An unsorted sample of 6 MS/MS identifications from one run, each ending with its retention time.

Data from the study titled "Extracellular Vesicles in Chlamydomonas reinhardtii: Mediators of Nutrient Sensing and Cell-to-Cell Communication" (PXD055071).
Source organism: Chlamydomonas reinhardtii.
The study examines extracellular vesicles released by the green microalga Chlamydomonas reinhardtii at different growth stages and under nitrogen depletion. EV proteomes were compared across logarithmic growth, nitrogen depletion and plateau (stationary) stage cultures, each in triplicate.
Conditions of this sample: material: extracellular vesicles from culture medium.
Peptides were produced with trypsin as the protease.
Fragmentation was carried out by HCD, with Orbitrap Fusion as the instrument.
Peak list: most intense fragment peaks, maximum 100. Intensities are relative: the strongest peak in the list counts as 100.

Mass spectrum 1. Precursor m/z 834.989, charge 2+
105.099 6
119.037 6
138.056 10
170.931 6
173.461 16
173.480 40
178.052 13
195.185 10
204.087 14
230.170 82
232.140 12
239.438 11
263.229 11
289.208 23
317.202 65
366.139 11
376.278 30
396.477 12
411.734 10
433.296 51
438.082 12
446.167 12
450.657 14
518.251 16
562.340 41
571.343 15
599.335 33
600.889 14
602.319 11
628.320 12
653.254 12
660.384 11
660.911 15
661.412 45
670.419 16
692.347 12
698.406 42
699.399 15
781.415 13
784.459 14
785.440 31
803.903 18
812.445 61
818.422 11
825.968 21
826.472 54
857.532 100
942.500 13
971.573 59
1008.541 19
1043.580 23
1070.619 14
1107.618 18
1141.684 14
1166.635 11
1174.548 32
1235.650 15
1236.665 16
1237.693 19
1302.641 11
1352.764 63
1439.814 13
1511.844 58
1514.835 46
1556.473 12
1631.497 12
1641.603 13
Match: (tmt)-SPNAVNPVVEGK(tmt) (high)
Peak labels: y1 +K(tmt) (376.278), y2 +G (433.296), y3 +E (562.340), y4 +V (661.412), y6 +PV (857.532), y7 +N (971.573), y9 +AV (1141.684), y9++ (571.343), y11 +PN (1352.764), b1 +(tmt)-S (317.202), b4 +PNA (599.335), b5 +V (698.406), b6 +N (812.445), b9 +PVV (1107.618), b10 +E (1236.665), y10-H2O (1237.693), a1 (289.208), precursor-H2O++ (825.968), precursor-NH3++ (826.472), tag ion (230.170)
RT (min): 17.4

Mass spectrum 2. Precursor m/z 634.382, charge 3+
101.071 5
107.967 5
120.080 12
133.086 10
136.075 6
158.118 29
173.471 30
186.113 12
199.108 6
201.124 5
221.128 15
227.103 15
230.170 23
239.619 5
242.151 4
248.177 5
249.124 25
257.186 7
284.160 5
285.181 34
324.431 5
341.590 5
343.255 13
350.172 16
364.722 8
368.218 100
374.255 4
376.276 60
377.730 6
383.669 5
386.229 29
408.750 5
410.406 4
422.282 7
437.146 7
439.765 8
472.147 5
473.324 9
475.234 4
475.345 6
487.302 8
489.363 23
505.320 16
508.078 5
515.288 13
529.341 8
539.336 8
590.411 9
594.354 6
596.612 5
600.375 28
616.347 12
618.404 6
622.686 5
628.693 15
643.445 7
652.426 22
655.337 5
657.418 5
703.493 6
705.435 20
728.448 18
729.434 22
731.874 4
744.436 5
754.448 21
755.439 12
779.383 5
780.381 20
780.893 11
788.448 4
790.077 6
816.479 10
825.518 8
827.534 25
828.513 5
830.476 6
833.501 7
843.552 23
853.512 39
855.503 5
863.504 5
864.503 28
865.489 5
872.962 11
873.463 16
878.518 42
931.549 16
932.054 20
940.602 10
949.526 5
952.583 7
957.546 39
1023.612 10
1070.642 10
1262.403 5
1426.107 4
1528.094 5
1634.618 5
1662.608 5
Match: (tmt)-LWAPGVVAPEYLK(tmt) (high)
Peak labels: y1 +K(tmt) (376.276), y2 +L (489.363), y3 +Y (652.426), y5 +PE (878.518), y5++ (439.765), b1 +(tmt)-L (343.255), b2 +W (529.341), b3 +A (600.375), b5 +PG (754.448), b6 +V (853.512), b7 +V (952.583), b8 +A (1023.612), y6-H2O (931.549), y9-NH3++ (594.354), a6 (825.518), imm Y (136.075), tag ion (230.170)
RT (min): 34.3

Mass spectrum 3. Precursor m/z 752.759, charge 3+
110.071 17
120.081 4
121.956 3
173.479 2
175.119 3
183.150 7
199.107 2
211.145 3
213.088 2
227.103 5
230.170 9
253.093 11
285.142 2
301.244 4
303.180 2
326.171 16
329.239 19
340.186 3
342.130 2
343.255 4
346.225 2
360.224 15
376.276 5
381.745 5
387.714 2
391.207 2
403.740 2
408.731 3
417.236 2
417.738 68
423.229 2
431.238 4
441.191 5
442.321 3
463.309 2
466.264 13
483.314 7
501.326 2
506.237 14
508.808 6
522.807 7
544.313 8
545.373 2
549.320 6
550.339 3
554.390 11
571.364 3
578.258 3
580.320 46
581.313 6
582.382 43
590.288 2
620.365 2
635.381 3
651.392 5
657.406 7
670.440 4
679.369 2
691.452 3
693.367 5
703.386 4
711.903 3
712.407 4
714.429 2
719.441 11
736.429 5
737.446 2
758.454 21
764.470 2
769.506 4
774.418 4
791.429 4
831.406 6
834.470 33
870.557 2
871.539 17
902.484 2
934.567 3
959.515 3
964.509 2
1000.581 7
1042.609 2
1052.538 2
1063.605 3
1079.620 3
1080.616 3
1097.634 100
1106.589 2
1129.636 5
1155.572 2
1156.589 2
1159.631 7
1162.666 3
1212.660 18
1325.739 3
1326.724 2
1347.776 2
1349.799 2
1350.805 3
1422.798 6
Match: (tmt)-VPGVHDPLDPELTILQQR (high)
Peak labels: y1 +R (175.119), y2 +Q (303.180), y3 +Q (431.238), y5 +IL (657.406), y6 +T (758.454), y7 +L (871.539), y8 +E (1000.581), y9 +P (1097.634), y9++ (549.320), y10 +D (1212.660), y11 +L (1325.739), y12 +P (1422.798), y12++ (711.903), y17++ (964.509), b1 +(tmt)-V (329.239), b3 +PG (483.314), b4 +V (582.382), b5 +H (719.441), b5++ (360.224), b6 +D (834.470), b6++ (417.738), b7++ +P (466.264), b8++ +L (522.807), b9 +D (1159.631), b9++ (580.320), b11++ +PE (693.367), y9-H2O (1079.620), y9-NH3 (1080.616), y12-NH3++ (703.386), b6-H2O++ (408.731), b13-H2O++ (791.429), a1 (301.244), a4 (554.390), internal PL-CO (183.150), internal PE-CO (199.107), internal PL (211.145), internal DP (213.088), internal PE (227.103), internal HD (253.093), internal DPL (326.171), internal PEL (340.186), internal DPE (342.130), internal PGVH (391.207), internal PGVHD (506.237), imm H (110.071), tag ion (230.170), y12++ iso1 (712.407)
RT (min): 30.7

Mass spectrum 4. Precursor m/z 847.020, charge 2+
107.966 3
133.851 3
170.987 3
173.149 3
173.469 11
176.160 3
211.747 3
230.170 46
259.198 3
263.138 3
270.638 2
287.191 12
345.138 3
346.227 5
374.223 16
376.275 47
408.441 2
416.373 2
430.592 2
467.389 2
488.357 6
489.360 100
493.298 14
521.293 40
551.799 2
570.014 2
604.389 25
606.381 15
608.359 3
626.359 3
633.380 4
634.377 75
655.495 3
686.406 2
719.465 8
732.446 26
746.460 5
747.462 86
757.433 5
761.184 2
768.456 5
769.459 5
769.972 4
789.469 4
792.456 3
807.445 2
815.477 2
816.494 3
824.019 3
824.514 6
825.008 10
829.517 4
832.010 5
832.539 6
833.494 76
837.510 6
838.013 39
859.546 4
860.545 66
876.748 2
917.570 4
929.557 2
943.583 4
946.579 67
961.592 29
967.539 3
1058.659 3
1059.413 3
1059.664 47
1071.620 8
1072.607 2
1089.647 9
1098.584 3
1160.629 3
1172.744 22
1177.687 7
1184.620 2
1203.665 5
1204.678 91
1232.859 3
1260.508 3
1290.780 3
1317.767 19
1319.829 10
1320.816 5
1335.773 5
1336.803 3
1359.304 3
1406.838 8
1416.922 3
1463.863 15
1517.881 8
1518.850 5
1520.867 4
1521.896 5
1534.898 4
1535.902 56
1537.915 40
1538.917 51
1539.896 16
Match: (tmt)-GSFLLLTQDLK(tmt) (high)
Peak labels: y1 +K(tmt) (376.275), y2 +L (489.360), y3 +D (604.389), y4 +Q (732.446), y5 +T (833.494), y6 +L (946.579), y7 +L (1059.664), y8 +L (1172.744), y10 +SF (1406.838), b1 +(tmt)-G (287.191), b2 +S (374.223), b3 +F (521.293), b4 +L (634.377), b5 +L (747.462), b6 +L (860.545), b7 +T (961.592), b8 +Q (1089.647), b9 +D (1204.678), b10 +L (1317.767), y5-H2O (815.477), y6-NH3 (929.557), b7-H2O (943.583), a1 (259.198), a2 (346.227), a3 (493.298), a4 (606.381), a5 (719.465), precursor-H2O++ (838.013), internal TQD (345.138), tag ion (230.170)
RT (min): 34.7

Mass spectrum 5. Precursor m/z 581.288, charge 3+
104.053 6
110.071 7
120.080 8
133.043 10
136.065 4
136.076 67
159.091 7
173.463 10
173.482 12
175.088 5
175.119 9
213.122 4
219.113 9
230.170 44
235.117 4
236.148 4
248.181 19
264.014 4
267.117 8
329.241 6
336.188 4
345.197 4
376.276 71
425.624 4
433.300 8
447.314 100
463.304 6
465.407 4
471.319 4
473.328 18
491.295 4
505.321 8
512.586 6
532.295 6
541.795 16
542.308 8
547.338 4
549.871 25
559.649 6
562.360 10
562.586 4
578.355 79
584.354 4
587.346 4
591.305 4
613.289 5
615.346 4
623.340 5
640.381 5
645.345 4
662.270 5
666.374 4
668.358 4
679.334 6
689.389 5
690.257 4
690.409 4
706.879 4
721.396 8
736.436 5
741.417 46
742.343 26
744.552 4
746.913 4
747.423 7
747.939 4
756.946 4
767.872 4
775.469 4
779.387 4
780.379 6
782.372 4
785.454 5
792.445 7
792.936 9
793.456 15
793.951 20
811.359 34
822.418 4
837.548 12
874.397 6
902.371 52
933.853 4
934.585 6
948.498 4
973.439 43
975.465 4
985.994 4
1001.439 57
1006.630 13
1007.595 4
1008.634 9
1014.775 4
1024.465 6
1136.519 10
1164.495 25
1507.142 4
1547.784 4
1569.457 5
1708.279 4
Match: (ac)-AVDREEC(cam)VYMAK(tmt) (high)
Peak labels: y1 +K(tmt) (376.276), y2 +A (447.314), y3 +M (578.355), y4 +Y (741.417), b2 +(ac)-AV (213.122), b5 +DRE (613.289), b6 +E (742.343), b7 +C(cam) (902.371), b8 +V (1001.439), b9 +Y (1164.495), a8 (973.439), imm M (104.053), imm C(cam) (133.043), imm Y (136.076), tag ion (230.170)
RT (min): 18.6

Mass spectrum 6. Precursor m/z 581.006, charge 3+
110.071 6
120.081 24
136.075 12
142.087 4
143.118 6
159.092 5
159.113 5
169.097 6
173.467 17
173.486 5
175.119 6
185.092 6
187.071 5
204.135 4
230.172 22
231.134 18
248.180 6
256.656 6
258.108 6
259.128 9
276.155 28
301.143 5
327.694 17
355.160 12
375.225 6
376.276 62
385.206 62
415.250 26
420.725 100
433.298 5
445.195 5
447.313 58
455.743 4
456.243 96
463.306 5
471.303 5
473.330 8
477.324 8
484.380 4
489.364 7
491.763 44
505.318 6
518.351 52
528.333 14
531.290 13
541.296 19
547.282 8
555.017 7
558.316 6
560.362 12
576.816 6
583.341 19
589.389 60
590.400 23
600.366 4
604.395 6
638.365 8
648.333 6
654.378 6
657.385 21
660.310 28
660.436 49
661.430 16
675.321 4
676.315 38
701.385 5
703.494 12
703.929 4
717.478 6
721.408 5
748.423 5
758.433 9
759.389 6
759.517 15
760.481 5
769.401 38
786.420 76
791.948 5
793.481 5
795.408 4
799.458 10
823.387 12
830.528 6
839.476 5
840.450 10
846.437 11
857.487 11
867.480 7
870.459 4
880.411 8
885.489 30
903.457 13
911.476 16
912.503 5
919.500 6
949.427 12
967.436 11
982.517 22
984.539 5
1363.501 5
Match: (tmt)-GGAPAADAAAVAAAAK(tmt) (high)
Peak labels: y1 +K(tmt) (376.276), y2 +A (447.313), y3 +A (518.351), y4 +A (589.389), y7 +AVA (830.528), b3 +(tmt)-GGA (415.250), b5 +PA (583.341), b6 +A (654.378), b7 +D (769.401), b8 +A (840.450), b9 +A (911.476), b10 +A (982.517), internal AAD (258.108), internal PAAD (355.160), tag ion (230.172)
RT (min): 21.8